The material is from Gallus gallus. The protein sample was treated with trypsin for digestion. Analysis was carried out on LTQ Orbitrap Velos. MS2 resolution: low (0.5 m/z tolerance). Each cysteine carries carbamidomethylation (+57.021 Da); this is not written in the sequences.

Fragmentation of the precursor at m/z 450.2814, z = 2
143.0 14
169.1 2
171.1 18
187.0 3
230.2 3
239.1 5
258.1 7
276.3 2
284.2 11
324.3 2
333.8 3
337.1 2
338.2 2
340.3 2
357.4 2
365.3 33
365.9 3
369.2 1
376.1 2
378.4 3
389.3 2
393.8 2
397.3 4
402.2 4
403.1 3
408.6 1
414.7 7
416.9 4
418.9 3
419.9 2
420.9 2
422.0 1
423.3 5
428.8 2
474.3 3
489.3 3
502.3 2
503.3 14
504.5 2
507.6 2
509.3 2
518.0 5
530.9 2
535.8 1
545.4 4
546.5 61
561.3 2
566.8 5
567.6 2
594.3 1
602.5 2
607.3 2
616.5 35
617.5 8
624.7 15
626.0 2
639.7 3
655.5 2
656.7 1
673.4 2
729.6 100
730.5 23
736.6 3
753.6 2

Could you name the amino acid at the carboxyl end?
K, that is, lysine.

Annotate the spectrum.
y4 503.3, y5 616.5, y6 729.6, y6++ 365.3, b2 171.1, b3 284.2, b4 397.3, b6 624.7, b7 753.6, b7-NH3 736.6, a2 143.0, y4 13C 504.5, y5 13C 617.5, y6 13C 730.5

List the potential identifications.
AVILNLEK
Probability correct: 99%

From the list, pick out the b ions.
b2, b3, b4, b6 and b7.

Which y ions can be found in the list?
y4, y5 and y6.